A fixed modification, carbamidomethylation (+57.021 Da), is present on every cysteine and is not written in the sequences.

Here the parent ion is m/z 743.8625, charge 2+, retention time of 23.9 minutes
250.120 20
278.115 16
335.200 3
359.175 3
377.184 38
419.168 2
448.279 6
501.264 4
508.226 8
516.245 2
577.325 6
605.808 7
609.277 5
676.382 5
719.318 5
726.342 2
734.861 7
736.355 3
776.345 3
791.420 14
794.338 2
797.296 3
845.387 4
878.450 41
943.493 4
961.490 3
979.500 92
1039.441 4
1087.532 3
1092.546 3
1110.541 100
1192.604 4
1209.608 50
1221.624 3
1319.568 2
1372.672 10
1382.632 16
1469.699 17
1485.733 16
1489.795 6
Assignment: NYVMTSDVELSTK
Estimated confidence: 99%
Formula: C63H103N15O24S | Precursor mass error: +5.6 ppm | Intensity explained: 78% | Bond coverage: 8 of 12 | Residues whose order the peaks leave open: D7-V8, L10-K13
Annotation:
250.120 20 a2
278.115 16 b2
335.200 3 none
359.175 3 b3-H2O
377.184 38 b3
419.168 2 none
448.279 6 y4
501.264 4 none
508.226 8 b4
516.245 2 none
577.325 6 y5
605.808 7 none
609.277 5 b5
676.382 5 none
719.318 5 none
726.342 2 none
734.861 7 precursor-H2O(2+)
736.355 3 none
776.345 3 none
791.420 14 y7
794.338 2 none
797.296 3 none
845.387 4 none
878.450 41 y8
943.493 4 none
961.490 3 y9-H2O
979.500 92 y9
1039.441 4 b9
1087.532 3 none
1092.546 3 none
1110.541 100 y10
1192.604 4 none
1209.608 50 y11
1221.624 3 none
1319.568 2 none
1372.672 10 y12
1382.632 16 none
1469.699 17 none
1485.733 16 none
1489.795 6 none

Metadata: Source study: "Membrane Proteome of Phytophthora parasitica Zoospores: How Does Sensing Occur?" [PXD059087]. Source organism: Phytophthora nicotianae. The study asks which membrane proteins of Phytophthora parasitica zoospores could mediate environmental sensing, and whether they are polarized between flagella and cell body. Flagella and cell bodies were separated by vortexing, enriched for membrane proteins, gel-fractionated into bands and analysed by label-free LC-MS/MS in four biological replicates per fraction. Proteins were cut into peptides with trypsin. MS/MS acquired on timsTOF Pro.